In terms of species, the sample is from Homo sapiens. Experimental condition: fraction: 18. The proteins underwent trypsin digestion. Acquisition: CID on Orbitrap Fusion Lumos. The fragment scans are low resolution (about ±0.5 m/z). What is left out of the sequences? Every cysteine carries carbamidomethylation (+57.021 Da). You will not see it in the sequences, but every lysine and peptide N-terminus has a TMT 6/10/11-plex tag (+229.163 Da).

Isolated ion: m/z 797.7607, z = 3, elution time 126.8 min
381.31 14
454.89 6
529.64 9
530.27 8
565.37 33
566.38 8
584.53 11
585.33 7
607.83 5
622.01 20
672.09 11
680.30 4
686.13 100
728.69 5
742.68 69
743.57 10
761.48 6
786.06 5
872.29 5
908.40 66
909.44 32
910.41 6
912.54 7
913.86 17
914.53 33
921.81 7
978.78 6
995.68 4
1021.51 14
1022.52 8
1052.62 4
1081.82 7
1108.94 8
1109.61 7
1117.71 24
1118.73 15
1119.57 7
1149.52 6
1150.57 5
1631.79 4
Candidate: FLRDPAEALQLPMDYVQR (confidence 99%)
Modifications: only the fixed ones; Calculated monoisotopic mass: 2390.2619 Da; Intensity explained: 70%; Bonds covered: 9 of 17; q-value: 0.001; Taxon: Homo sapiens; Measured neutral mass: 2390.260 Da; Residues whose order the peaks leave open: F1-D4, P5-E7, A8-L9, P12-M13, V16-Q17
Ions assigned: 565.37 = y4 | 680.30 = y5 | 908.40 = y7 | 454.89 = y7 2+ | 1021.51 = y8 | 1149.52 = y9 | 761.48 = b4 | 381.31 = b4 2+ | 529.64 = b7 2+ | 622.01 = b9 2+ | 686.13 = b10 2+ | 742.68 = b11 2+ | 913.86 = b14 2+ | 995.68 = b15 2+ | 1108.94 = b17 2+ | 912.54 = b6-NH3 | 566.38 = y4 13C | 909.44 = y7 13C | 1022.52 = y8 13C | 1150.57 = y9 13C